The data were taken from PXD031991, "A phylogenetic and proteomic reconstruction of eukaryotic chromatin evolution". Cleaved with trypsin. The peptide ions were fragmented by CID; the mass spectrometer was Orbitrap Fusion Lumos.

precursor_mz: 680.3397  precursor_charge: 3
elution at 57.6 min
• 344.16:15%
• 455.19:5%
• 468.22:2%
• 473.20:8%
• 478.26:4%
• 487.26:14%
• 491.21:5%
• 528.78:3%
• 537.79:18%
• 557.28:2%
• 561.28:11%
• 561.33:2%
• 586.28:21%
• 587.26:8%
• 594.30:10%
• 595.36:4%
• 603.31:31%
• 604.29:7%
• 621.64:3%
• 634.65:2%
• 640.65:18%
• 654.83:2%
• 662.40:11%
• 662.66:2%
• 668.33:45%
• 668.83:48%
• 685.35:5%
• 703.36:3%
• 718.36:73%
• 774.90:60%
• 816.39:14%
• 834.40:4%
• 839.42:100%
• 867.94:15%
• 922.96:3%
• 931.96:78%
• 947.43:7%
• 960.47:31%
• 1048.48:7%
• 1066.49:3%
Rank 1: GHHGIK[Propionyl]SSLTMMVIEGQGT (prob. 90%)
Monoisotopic mass: 2037.9976 Da | Matched intensity: 83% | Backbone bonds with an ion: 11 of 18 | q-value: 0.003 | Precursor neutral mass: 2037.997 Da | Order not fixed by the main ion series: G1-H2, H3-L9
Peak labels: 491.21 -> y5; 604.29 -> y6; 703.36 -> y7; 834.40 -> y8; 1066.49 -> y10; 922.96 -> y17^2; 487.26 -> b9^2; 537.79 -> b10^2; 603.31 -> b11^2; 668.83 -> b12^2; 718.36 -> b13^2; 774.90 -> b14^2; 839.42 -> b15^2; 867.94 -> b16^2; 931.96 -> b17^2; 960.47 -> b18^2; 344.16 -> y4-H2O; 473.20 -> y5-H2O; 586.28 -> y6-H2O; 685.35 -> y7-H2O; 816.39 -> y8-H2O; 947.43 -> y9-H2O; 1048.48 -> y10-H2O; 478.26 -> b9-H2O^2; 528.78 -> b10-H2O^2; 594.30 -> b11-H2O^2